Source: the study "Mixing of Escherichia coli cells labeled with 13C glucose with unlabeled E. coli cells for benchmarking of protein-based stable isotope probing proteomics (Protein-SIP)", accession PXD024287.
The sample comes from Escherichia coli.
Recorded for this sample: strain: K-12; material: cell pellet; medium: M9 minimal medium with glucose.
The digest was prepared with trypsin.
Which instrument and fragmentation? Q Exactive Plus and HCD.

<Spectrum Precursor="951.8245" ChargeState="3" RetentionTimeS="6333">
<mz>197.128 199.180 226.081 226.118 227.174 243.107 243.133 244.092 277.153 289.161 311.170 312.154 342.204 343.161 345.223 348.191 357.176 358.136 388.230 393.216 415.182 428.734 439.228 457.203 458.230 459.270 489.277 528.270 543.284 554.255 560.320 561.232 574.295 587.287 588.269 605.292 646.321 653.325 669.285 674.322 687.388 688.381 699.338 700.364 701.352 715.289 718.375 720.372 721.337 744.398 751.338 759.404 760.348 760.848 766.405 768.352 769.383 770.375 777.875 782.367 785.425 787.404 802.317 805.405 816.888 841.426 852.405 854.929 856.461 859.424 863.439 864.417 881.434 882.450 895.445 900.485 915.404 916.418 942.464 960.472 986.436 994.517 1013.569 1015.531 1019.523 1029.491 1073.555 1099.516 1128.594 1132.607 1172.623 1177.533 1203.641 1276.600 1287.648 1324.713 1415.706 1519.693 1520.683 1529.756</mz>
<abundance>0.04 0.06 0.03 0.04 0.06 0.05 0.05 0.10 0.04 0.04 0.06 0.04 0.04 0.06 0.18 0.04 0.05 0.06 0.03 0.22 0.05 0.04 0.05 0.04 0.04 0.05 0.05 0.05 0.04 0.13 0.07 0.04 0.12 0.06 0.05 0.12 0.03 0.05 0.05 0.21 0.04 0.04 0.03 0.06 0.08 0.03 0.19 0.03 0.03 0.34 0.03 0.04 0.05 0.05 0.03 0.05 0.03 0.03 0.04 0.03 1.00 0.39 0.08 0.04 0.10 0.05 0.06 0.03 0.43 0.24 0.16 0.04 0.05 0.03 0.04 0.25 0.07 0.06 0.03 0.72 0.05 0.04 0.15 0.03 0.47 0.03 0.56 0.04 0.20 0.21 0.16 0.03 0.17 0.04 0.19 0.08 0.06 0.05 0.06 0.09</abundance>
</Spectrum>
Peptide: MKDDAIIILDPVNQDVITDGLN[Deamidated]NGIR
P(correct): 50%
Alternative assignments: MKDDAIIILDPVNQDVITDGLNN[Deamidated]GIR, 45%
Protein's organism: Escherichia coli
Precursor neutral mass: 2852.452 Da
Assignments (first sequence): {"960.472": "y(9)", "1073.555": "y(10)", "787.404": "b(7)", "744.398": "y(7)", "900.485": "b(8)", "859.424": "y(8)", "674.322": "b(6)", "1128.594": "b(10)", "1287.648": "y(12)", "345.223": "y(3)", "863.439": "y(16)^2", "1172.623": "y(11)", "1013.569": "b(9)", "554.255": "int. PVNQD", "574.295": "y(5)", "244.092": "int. QD", "1529.756": "y(14)", "1324.713": "b(12)", "358.136": "int. NQD", "199.180": "int. II-CO", "227.174": "int. II", "343.161": "int. QDV", "1415.706": "y(13)", "311.170": "int. PVN", "528.270": "y(10)-H2O^2", "653.325": "int. PVNQDV", "439.228": "int. PVNQ", "459.270": "y(4)", "841.426": "b(15)^2", "415.182": "int. DDAI", "243.107": "int. NQ", "457.203": "int. VNQD", "759.404": "a(7)", "197.128": "int. PV", "342.204": "int. ILD", "561.232": "b(5)", "312.154": "int. DPV", "646.321": "a(6)", "882.450": "b(16)-NH3^2", "770.375": "b(7)-NH3", "854.929": "y(16)-NH3^2", "942.464": "y(9)-H2O", "769.383": "b(7)-H2O"}